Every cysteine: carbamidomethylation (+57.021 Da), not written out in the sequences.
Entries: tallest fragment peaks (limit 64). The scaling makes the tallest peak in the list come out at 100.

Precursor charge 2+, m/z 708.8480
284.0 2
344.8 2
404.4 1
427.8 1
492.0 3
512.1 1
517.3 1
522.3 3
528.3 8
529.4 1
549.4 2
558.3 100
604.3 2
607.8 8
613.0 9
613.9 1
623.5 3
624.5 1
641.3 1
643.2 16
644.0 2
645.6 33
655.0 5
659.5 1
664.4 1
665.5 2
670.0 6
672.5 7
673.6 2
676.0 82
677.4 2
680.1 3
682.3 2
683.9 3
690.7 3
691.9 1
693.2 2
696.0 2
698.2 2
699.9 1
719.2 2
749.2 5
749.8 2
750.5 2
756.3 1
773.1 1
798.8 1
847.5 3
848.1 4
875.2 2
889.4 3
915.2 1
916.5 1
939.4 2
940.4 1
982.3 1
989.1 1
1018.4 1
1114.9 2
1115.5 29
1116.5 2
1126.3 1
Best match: DSVPEGIDSLQEK
ID confidence: firm
Formula: C59H97N15O25
Theoretical neutral mass: 1415.6780 Da
Precursor error: +2.4 ppm
Share of listed intensity explained: 39%
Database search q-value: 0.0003
Precursor neutral mass: 1415.681 Da
Peaks accounted for:
ion	m/z
b3-H2O	284.0
b5	528.3
b5 13C	529.4
y10++	558.3
y11++	607.8
b7	698.2
y8	889.4
y10	1115.5
y10 13C	1116.5

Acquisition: Source species: Mus musculus. The sample: run type: fraction series; material: testis; extract: phosphopeptides, SCX-IMAC enrichment; fraction: 6. Proteins were digested with trypsin. Setup: LTQ Orbitrap, CID. The fragment scans are low resolution (about ±0.5 m/z).